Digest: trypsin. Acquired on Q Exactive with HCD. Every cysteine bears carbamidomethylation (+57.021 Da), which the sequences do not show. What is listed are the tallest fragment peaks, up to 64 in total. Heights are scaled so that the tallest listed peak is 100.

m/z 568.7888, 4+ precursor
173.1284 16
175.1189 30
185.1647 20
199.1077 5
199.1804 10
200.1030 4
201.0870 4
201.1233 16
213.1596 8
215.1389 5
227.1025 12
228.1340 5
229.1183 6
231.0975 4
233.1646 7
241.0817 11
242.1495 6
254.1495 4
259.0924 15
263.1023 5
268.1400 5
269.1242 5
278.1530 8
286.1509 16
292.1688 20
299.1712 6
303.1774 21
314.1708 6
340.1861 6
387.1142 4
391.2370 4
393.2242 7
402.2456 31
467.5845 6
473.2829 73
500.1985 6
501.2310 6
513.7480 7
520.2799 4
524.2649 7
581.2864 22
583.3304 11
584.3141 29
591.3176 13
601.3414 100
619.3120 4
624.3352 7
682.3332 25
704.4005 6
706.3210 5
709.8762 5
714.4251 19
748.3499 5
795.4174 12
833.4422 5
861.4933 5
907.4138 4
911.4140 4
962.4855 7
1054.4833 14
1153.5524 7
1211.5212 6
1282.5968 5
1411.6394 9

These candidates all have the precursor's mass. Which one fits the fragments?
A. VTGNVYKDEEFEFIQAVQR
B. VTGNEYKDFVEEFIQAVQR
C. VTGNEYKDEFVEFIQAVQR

The answer is B, VTGNEYKDFVEEFIQAVQR. Compare the matched b and y ions: 11 for A, 15 for B and 13 for C.

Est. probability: 99%
Fragment annotation: 175.1189 y1 | 303.1774 y2 | 402.2456 y3 | 473.2829 y4 | 601.3414 y5 | 714.4251 y6 | 861.4933 y7 | 201.1233 b2 | 501.2310 b5 | 907.4138 b8 | 1054.4833 b9 | 1153.5524 b10 | 1282.5968 b11 | 1411.6394 b12 | 706.3210 b12^2 | 286.1509 y2-17 | 584.3141 y5-17 | 173.1284 a2 | 200.1030 internal QA | 228.1340 internal VQ | 229.1183 internal VE | 231.0975 internal EE-28 | 241.0817 internal EE-18 | 242.1495 internal IQ | 259.0924 internal EE | 263.1023 internal DF | 299.1712 internal QAV